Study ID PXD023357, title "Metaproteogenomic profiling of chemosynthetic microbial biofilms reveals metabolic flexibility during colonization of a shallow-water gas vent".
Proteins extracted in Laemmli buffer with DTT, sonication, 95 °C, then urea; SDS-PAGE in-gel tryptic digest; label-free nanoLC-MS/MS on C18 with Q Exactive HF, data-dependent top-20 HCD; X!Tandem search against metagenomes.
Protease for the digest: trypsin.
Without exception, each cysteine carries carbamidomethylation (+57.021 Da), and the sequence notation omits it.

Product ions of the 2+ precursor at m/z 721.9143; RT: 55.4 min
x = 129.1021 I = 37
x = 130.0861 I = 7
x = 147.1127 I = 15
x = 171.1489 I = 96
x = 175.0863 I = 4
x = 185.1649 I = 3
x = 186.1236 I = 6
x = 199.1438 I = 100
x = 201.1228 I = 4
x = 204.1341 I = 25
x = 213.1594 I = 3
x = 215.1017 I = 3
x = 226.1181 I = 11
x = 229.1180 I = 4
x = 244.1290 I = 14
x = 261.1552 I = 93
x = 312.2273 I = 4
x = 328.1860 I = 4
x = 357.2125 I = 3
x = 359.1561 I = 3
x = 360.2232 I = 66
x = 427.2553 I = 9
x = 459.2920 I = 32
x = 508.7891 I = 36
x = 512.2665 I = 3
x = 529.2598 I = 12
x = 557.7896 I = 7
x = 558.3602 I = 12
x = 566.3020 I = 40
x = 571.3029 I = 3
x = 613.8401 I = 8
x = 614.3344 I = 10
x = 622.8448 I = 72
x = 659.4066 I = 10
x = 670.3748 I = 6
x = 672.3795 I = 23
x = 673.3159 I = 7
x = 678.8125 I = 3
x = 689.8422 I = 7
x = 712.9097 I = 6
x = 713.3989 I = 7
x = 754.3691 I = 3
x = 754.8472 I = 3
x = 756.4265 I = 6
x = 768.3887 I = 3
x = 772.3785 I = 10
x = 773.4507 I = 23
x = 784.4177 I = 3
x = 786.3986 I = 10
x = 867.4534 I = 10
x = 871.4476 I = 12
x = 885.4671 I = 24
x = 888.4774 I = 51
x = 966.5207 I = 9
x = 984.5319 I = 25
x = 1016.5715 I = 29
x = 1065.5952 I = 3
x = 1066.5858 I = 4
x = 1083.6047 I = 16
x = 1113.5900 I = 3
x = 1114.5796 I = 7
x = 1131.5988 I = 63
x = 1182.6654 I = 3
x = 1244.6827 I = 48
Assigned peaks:
| m/z | ion |
|---|---|
| 147.1127 | y1 |
| 204.1341 | y2 |
| 261.1552 | y3 |
| 360.2232 | y4 |
| 459.2920 | y5 |
| 558.3602 | y6 |
| 659.4066 | y7 |
| 773.4507 | y8 |
| 888.4774 | y9 |
| 1016.5715 | y10 |
| 508.7891 | y10++ |
| 1131.5988 | y11 |
| 566.3020 | y11++ |
| 1244.6827 | y12 |
| 622.8448 | y12++ |
| 672.3795 | y13++ |
| 199.1438 | b2 |
| 312.2273 | b3 |
| 427.2553 | b4 |
| 670.3748 | b6 |
| 784.4177 | b7 |
| 885.4671 | b8 |
| 984.5319 | b9 |
| 1083.6047 | b10 |
| 1182.6654 | b11 |
| 129.1021 | y1-H2O |
| 130.0861 | y1-NH3 |
| 186.1236 | y2-H2O |
| 244.1290 | y3-NH3 |
| 756.4265 | y8-NH3 |
| 871.4476 | y9-NH3 |
| 1113.5900 | y11-H2O |
| 1114.5796 | y11-NH3 |
| 557.7896 | y11-NH3++ |
| 613.8401 | y12-H2O++ |
| 614.3344 | y12-NH3++ |
| 867.4534 | b8-H2O |
| 966.5207 | b9-H2O |
| 1065.5952 | b10-H2O |
| 1066.5858 | b10-NH3 |
| 171.1489 | a2 |
| 712.9097 | precursor-H2O++ |
| 713.3989 | precursor-NH3++ |
| 185.1649 | int VI-CO |
| 201.1228 | int TV |
| 213.1594 | int VI |
| 229.1180 | int ID |
| 328.1860 | int VID |
| 357.2125 | int IDK |
| 359.1561 | int DKD |
Top candidate: VVIDKDNTVVVGGK, 0.99
PTMs: none
Elemental formula: C63H111N17O21
Monoisotopic mass: 1441.8140 Da
Mass error: +0.0 ppm
Matched intensity: 93%
Measured neutral mass: 1441.814 Da
Order taken from the database: none